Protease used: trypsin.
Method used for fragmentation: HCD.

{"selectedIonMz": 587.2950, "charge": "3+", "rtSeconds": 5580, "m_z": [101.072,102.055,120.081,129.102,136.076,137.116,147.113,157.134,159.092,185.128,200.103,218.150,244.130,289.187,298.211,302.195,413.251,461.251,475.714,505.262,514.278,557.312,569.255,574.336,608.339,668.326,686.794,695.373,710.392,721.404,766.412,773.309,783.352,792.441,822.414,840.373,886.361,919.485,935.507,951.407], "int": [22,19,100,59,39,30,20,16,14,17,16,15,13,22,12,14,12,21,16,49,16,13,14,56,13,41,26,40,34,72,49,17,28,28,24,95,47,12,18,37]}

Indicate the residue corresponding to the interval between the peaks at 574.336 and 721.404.
The difference is 147.068, which corresponds to phenylalanine (F), residue mass 147.068.

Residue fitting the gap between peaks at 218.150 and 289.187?
The step is 71.037; alanine (A) has residue mass 71.037 and matches it.

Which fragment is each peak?
y1 = 147.113; y2 = 218.150; y3 = 289.187; y5 = 505.262; y6 = 668.326; y7 = 783.352; y8 = 840.373; b4 = 461.251; b5 = 574.336; b6 = 721.404; b7 = 792.441; y1-H2O = 129.102; y5-H2O++ = 244.130; y9-NH3 = 951.407; y9-H2O++ = 475.714; b5-NH3 = 557.312; internal AL-CO = 157.134; internal AL = 185.128; internal AQ = 200.103; Q immonium = 101.072; E immonium = 102.055; F immonium = 120.081; Y immonium = 136.076

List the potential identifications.
1) KFNALFAQGN[Deamidated]YSEAAK: 0.99

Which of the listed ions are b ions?
b4, b5, b6 and b7.